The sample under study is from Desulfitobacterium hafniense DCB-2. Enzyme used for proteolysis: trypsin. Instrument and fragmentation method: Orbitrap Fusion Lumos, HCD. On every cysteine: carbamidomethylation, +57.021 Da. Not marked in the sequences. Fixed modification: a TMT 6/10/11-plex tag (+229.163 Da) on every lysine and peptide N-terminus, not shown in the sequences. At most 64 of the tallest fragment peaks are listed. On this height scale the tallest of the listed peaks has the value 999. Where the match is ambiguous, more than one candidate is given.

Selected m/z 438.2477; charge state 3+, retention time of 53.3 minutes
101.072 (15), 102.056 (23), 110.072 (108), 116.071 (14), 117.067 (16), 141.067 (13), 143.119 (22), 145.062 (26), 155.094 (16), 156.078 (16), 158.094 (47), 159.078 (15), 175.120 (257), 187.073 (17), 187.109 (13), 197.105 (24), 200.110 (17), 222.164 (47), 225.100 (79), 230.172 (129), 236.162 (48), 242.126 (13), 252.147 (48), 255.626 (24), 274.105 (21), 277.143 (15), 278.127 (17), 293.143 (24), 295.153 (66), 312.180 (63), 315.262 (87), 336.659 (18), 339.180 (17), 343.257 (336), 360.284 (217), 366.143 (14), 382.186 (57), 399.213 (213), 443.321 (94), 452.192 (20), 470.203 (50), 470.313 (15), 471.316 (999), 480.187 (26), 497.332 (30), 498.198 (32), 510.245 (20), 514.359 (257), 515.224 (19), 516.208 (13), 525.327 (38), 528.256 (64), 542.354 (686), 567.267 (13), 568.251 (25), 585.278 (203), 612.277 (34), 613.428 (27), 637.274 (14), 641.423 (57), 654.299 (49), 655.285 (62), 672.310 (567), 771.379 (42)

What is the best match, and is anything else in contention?
LQAVSGESHR
Conf.: 99%

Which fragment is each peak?
101.072,immonium Q
102.056,immonium E
110.072,immonium H
117.067,int SG-CO
145.062,int SG
158.094,y1-NH3+
159.078,int GE-CO
175.120,y1+
187.073,int GE
187.109,int VS
197.105,int SH-CO
200.110,y3++
225.100,int SH
230.172,whole tag
255.626,y4-H2O++
274.105,int SGE
293.143,y5++
295.153,y2-NH3+
312.180,y2+
315.262,a1+
336.659,y6++
343.257,b1+
382.186,y3-NH3+
399.213,y3+
443.321,a2+
471.316,b2+
510.245,y4-H2O+
514.359,a3+
525.327,b3-NH3+
528.256,y4+
542.354,b3+
567.267,y5-H2O+
568.251,y5-NH3+
585.278,y5+
613.428,a4+
641.423,b4+
654.299,y6-H2O+
655.285,y6-NH3+
672.310,y6+
771.379,y7+

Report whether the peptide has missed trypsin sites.
No site was missed.

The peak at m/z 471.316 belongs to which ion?
The identity of the m/z 471.316 peak is b2+: the first 2 residues (LQ), charge 1+.